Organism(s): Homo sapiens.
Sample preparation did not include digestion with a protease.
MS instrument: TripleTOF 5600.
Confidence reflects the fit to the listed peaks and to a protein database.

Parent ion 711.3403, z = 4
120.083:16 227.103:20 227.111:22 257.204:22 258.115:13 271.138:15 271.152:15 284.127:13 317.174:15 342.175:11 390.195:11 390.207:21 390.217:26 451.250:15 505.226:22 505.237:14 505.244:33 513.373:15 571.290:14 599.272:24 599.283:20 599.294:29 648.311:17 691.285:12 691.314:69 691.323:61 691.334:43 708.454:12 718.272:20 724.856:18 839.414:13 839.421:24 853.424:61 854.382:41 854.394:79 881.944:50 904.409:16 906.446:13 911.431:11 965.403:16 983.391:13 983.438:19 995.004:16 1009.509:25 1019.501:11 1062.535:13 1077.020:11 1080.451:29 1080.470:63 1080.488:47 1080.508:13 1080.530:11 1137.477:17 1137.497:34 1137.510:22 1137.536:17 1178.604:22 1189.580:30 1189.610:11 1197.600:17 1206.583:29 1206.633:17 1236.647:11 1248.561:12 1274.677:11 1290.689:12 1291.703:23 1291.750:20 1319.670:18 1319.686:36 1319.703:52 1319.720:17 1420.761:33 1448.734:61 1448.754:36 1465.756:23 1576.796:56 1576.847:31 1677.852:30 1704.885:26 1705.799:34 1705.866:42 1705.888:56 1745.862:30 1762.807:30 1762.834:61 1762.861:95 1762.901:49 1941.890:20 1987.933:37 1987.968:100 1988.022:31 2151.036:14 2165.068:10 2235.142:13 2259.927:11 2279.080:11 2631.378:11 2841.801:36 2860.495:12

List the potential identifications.
SPREEPRAPWIEQEGPEYWDRNT, probability 0.99

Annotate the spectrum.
{"b4-NH3 2+": 227.111, "internal EGP": 284.127, "y3": 390.207, "y4": 505.237, "a5": 571.290, "b5": 599.283, "y5": 691.314, "b12 2+": 724.856, "b14 2+": 853.424, "y6": 854.382, "b15 2+": 881.944, "b8-NH3": 906.446, "y7-H2O": 965.403, "y7": 983.438, "b17 2+": 995.004, "y8": 1080.470, "y9": 1137.497, "a10": 1178.604, "b10-NH3": 1189.580, "b10": 1206.583, "y10-H2O": 1248.561, "a11": 1291.703, "b11": 1319.686, "b12": 1448.734, "b13": 1576.796, "a14": 1677.852, "b14": 1705.799, "b15-NH3": 1745.862, "b15": 1762.861}

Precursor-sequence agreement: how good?
Since the calculated m/z is 711.3349, the error works out to +7.5 ppm.

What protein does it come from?
HLA class I histocompatibility antigen, B alpha chain (HLA-B, P01889), residues 66 to 88.

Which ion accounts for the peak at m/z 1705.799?
The m/z 1705.799 peak is b14, meaning the first 14 residues (SPREEPRAPWIEQE), charge 1+.

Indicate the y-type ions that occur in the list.
y3, y4, y5, y6, y7, y8 and y9.